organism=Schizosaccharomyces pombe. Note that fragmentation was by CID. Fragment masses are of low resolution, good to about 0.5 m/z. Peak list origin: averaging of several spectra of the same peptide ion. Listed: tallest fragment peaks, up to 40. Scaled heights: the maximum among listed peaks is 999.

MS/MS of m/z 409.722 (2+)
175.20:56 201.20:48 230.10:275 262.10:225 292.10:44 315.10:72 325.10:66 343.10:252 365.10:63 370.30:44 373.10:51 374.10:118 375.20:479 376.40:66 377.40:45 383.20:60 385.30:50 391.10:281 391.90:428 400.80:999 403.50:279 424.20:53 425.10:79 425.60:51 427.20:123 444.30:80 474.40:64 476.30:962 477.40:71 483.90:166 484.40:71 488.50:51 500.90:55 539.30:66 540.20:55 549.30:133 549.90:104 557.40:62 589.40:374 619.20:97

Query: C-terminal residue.
Arginine, written R.

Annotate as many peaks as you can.
y1 = 175.20; y2 = 262.10; y3 = 375.20; y4 = 476.30; y5 = 589.40; b2 = 230.10; b3 = 343.10; b4 = 444.30; b5 = 557.40; b3-18 = 325.10; b4-17 = 427.20; b5-18 = 539.30; a3 = 315.10; prec-18^2 = 400.80; y3+i = 376.40; y4+i = 477.40

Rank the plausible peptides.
{"DNITLSR": "99%"}

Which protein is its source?
ADP-ribosylation factor guanine nucleotide-exchange factor sec72 (sec72, Q9P7V5), residues 1520 to 1526.

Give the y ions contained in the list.
y1, y2, y3, y4 and y5.